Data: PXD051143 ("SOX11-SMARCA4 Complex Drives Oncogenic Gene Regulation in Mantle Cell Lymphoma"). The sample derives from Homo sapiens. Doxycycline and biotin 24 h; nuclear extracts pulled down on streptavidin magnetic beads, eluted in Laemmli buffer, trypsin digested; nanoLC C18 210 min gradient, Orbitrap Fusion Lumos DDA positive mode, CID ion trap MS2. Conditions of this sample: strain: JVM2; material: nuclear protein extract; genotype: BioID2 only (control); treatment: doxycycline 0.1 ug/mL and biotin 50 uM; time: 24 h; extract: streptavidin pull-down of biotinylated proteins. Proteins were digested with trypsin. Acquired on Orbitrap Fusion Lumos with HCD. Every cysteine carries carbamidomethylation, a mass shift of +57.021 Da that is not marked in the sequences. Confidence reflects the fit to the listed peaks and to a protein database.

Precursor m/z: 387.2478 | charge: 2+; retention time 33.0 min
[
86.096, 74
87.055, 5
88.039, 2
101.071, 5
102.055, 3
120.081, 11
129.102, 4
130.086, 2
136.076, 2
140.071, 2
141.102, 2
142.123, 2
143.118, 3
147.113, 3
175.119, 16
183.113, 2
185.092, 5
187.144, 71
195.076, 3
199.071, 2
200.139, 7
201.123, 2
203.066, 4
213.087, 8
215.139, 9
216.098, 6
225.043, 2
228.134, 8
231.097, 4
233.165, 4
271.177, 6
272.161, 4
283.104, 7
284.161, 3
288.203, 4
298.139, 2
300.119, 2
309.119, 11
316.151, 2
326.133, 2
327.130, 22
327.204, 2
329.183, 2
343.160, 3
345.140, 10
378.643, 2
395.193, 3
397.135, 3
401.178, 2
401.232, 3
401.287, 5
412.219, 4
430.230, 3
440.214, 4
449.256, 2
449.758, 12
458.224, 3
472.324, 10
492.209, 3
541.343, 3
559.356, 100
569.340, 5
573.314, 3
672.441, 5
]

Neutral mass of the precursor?
772.481 Da, found by subtracting 1.00728 from the m/z and multiplying the difference by 2.

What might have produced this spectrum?
TLSAILR - 99%

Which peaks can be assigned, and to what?
m/z 559.356: y5
m/z 86.096: imm(L/I)
m/z 187.144: a2
m/z 175.119: y1
m/z 472.324: y4
m/z 215.139: b2
m/z 271.177: y2-NH3
m/z 401.287: y3
m/z 672.441: y6
m/z 272.161: internal-LSA
m/z 288.203: y2
m/z 284.161: b3-H2O
m/z 541.343: y5-H2O
m/z 183.113: internal-LS-H2O
m/z 201.123: internal-LS

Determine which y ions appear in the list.
y1, y2, y3, y4, y5 and y6.

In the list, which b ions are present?
b2.

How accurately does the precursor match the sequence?
That is an error of +0.5 ppm, since the calculated m/z is 387.2476.

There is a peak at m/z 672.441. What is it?
The identity of the m/z 672.441 peak is y6: the last 6 residues (LSAILR), charge 1+.